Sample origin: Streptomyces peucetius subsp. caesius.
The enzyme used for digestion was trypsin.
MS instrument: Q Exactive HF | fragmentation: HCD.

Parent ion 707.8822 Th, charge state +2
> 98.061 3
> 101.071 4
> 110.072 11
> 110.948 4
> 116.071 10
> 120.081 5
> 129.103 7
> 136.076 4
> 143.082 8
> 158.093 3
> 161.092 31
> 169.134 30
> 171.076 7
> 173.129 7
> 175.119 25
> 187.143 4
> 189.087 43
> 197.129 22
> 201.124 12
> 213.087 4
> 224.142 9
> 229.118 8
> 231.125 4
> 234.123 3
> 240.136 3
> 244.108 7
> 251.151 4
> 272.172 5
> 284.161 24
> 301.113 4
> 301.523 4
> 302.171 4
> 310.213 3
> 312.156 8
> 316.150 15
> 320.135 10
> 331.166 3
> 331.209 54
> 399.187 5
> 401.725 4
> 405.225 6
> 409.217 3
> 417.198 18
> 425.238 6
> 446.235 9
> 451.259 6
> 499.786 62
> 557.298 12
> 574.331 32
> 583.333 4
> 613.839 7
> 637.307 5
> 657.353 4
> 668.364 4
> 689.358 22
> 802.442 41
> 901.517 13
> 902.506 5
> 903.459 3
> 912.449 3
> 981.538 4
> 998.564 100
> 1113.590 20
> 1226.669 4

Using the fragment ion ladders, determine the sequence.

The precursor at m/z 707.8822 with charge 2+ has a neutral mass of 1413.750 Da.

y-ion ladder, read starting at the C-terminus, from H2O plus a proton (19.018):
y1 175.119: +156.101 = R
y? 331.209: +156.090 = a gap that could be R, or G + V
y? 446.235: +115.026 = D
y? 574.331: +128.096 = K
y? 689.358: +115.027 = D
y? 802.442: +113.084 = L/I
y? 901.517: +99.075 = V
y? 998.564: +97.047 = P
y? 1113.590: +115.026 = D
y? 1226.669: +113.079 = L/I
Taking the last y ion from MH+ leaves 188.09 = a gap that could be S + T

Starting from a proton (1.007), the b series reads from the N-terminus:
b2 189.087: +188.080 = a gap that could be G + M, or S + T
b3 302.171: +113.084 = L/I
b4 417.198: +115.027 = D

These singly charged ions give only part of the sequence: {188.080}LDPVLDKD{156.090}R. L = Leu or Ile.

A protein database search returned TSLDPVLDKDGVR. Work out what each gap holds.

TS accounts for the 188.080 gap (calc. 188.080).
GV accounts for the 156.090 gap (calc. 156.090).
Total: 1413.746 Da calculated, 1413.750 Da from the precursor.

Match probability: 0.99
Assignments:
ion	m/z
y1-NH3	158.093
a2	161.092
PV-CO internal	169.134
b2-H2O	171.076
SL-CO internal	173.129
y1	175.119
b2	189.087
PV internal	197.129
SL internal	201.124
DP internal	213.087
LD internal	229.118
b3-H2O	284.161
b3	302.171
PVL internal	310.213
DPV internal	312.156
SLD internal	316.150
y3	331.209
b4-H2O	399.187
y7++	401.725
b4	417.198
LDPV internal	425.238
y4	446.235
y8++	451.259
y9++	499.786
y10++	557.298
y5	574.331
y11++	613.839
y12++	657.353
PVLDKD internal	668.364
y6	689.358
y7	802.442
y8	901.517
y9-NH3	981.538
y9	998.564
y10	1113.590
y11	1226.669